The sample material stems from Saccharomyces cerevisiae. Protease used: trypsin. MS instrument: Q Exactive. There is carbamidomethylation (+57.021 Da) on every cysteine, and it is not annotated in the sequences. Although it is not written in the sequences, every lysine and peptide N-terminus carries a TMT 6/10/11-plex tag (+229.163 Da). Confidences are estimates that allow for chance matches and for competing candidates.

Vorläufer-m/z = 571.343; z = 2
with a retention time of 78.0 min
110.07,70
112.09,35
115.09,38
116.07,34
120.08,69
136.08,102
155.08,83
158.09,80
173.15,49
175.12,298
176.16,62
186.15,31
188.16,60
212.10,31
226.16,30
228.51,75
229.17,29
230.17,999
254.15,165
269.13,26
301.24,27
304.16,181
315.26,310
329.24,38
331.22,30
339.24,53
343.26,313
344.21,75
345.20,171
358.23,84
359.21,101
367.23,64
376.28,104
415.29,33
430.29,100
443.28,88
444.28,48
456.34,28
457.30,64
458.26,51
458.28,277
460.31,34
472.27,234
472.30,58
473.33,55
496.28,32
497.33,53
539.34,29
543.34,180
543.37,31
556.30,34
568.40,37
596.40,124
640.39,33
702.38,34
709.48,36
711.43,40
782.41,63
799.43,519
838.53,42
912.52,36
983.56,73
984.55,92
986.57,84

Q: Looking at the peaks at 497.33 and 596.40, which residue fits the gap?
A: Delta = 99.07; match: valine (V) (residue mass 99.07).

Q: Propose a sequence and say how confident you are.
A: IPGVIEER [0.99]

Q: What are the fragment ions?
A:
175.12  y1
304.16  y2
702.38  y6
799.43  y7
343.26  b1
497.33  b3
596.40  b4
709.48  b5
838.53  b6
158.09  y1-NH3
782.41  y7-NH3
315.26  a1
568.40  a4
254.15  internal PGV
367.23  internal PGVI
496.28  internal PGVIE
112.09  immonium R-NH3
230.17  tag ion

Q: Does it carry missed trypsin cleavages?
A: Missed sites: 0.

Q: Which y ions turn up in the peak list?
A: y1, y2, y6 and y7.